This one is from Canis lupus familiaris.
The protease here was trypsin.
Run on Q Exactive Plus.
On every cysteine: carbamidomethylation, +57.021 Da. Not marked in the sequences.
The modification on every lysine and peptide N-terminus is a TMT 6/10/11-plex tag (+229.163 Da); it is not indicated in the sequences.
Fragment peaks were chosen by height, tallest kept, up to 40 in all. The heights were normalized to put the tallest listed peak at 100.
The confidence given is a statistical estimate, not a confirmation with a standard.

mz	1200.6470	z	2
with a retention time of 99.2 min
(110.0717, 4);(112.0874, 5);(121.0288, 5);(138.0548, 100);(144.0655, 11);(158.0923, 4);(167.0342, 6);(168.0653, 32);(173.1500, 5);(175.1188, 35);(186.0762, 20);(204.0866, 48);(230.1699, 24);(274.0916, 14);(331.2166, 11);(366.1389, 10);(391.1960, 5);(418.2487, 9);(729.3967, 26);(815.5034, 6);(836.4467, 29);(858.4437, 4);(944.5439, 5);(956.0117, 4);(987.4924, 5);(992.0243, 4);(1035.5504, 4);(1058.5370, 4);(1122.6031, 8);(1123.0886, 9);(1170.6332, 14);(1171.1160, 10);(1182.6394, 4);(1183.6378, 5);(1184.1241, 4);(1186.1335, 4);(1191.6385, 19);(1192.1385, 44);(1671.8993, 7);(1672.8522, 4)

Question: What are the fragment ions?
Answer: [(175.1188, "y1 +R"), (391.1960, "y3 +SE"), (815.5034, "y7"), (944.5439, "y8 +E"), (1671.8993, "y14"), (836.4467, "y14++"), (992.0243, "y17++ +PVD"), (1035.5504, "y18++ +S"), (331.2166, "b1 +T"), (418.2487, "b2 +S"), (729.3967, "b5 +PVD"), (858.4437, "b6 +E"), (987.4924, "b7 +E"), (1058.5370, "b8 +A"), (956.0117, "b15++"), (158.0923, "y1-NH3"), (1191.6385, "precursor-H2O++"), (1192.1385, "precursor-NH3++"), (112.0874, "imm. R-NH3"), (230.1699, "tag ion")]

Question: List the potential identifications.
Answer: TSPVDEEALREELVLVSER, 99%

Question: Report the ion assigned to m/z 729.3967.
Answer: m/z 729.3967 is b5: the first 5 residues (TSPVD), charge 1+.